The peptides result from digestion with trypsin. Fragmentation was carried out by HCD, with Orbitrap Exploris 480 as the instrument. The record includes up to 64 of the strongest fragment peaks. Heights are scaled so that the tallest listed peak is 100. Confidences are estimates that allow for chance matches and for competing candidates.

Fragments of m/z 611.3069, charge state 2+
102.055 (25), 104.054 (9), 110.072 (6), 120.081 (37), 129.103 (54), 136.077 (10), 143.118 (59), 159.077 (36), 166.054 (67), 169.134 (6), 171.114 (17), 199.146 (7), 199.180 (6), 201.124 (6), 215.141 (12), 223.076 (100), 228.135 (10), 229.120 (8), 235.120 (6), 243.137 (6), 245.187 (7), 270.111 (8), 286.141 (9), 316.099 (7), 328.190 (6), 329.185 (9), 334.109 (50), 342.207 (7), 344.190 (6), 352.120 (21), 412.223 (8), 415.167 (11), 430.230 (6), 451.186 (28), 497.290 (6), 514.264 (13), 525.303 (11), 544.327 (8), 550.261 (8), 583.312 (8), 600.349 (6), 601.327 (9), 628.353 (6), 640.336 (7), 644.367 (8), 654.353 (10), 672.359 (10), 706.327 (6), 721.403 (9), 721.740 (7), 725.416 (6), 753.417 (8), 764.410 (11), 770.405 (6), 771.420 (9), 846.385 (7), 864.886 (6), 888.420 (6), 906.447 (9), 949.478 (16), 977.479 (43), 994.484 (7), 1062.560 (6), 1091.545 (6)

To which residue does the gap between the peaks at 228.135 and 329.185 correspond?
The match is threonine (T): gap 101.050, residue mass 101.048.

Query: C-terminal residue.
Methionine [M].

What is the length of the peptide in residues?
Its length is 12 residues.

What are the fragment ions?
y1 +M[+15.9949]	166.05
y2 +G	223.08
y3 +E	352.12
y4 +V	451.19
y5 +V	550.26
y9	994.48
b2 +GI	171.11
b3 +G	228.14
b4 +T	329.19
b5 +T	430.23
b7 +LE	672.36
b8 +V	771.42
y2-CH4SO	159.08
y3-H2O	334.11
b5-H2O	412.22
b6-H2O	525.30
b7-H2O	654.35
b8-H2O	753.42
a2	143.12
a7	644.37
VV internal	199.15
EV-CO internal	201.12
TL internal	215.14
EV internal	229.12
LE internal	243.14
VEG internal	286.14
EVV internal	328.19
LEV internal	342.21
immonium E	102.06
immonium M	104.05

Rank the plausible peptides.
GIGTTLEVVEGM[+15.9949] - confident

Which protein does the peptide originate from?
Chaperonin GroEL (groL, A0A6N7INE3, Desulfofundulus thermobenzoicus), residues 181 to 192; number of other genes with the same peptide: 1.

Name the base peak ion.
The m/z 223.076 peak is y2, meaning the last 2 residues (GM), charge 1+.